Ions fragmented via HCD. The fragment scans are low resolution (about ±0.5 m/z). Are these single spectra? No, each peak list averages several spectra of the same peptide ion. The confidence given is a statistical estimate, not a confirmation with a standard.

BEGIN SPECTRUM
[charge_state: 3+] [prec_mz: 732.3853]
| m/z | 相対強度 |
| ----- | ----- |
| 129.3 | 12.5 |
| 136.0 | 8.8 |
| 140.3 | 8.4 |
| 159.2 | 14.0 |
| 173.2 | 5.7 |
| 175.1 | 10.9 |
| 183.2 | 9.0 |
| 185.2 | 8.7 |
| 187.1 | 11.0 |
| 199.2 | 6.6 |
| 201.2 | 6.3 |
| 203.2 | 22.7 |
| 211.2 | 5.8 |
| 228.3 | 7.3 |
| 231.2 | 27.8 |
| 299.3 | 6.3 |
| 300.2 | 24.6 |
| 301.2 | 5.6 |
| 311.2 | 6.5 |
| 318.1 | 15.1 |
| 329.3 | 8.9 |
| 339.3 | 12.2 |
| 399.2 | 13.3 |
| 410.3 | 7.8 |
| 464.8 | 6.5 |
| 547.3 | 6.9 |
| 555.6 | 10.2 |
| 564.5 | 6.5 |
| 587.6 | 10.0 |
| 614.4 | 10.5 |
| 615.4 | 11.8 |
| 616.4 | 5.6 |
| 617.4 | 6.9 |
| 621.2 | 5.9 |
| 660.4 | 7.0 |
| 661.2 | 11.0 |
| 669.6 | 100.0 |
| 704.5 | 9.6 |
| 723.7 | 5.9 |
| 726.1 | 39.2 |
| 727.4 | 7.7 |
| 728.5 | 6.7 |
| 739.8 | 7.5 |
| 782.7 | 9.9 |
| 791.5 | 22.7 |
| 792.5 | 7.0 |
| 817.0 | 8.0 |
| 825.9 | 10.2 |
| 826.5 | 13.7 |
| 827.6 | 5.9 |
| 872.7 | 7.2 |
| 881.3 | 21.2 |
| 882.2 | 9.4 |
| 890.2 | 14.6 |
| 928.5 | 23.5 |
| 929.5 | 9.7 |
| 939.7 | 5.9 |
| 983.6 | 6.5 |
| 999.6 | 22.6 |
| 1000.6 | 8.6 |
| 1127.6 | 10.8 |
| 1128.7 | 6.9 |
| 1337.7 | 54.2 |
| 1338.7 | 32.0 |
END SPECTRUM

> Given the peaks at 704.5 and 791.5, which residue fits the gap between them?
The separation is 87.0, consistent with serine (S) at residue mass 87.0.

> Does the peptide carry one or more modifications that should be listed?
No, none to report.

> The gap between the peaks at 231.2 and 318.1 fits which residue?
Observed difference: 86.9. Matching residue: serine (S). Residue mass: 87.0.

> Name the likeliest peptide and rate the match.
TESVQSLLPLQAHSSNLQSR
Posterior probability: 0.99

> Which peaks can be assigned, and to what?
y1 (175.1), a2 (203.2), b2 (231.2), b3-H2O (300.2), b3 (318.1), b4-H2O (399.2), y8++ (464.8), y10-H2O++ (555.6), y10++ (564.5), b6-H2O (614.4), y5 (617.4), y12-H2O++ (660.4), y12++ (669.6), y6 (704.5), y13++ (726.1), y14++ (782.7), y7 (791.5), y7 isotope (792.5), y15-H2O++ (817.0), y15++ (825.9), y16++ (890.2), y8 (928.5), y8 isotope (929.5), y17++ (939.7), y9 (999.6), y9 isotope (1000.6), y10 (1127.6), y10 isotope (1128.7), y12 (1337.7), y12 isotope (1338.7)

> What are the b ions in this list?
b2 and b3.

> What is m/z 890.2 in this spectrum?
The peak at m/z 890.2 is the ion y16++, which here means the last 16 residues (QSLLPLQAHSSNLQSR), charge 2+.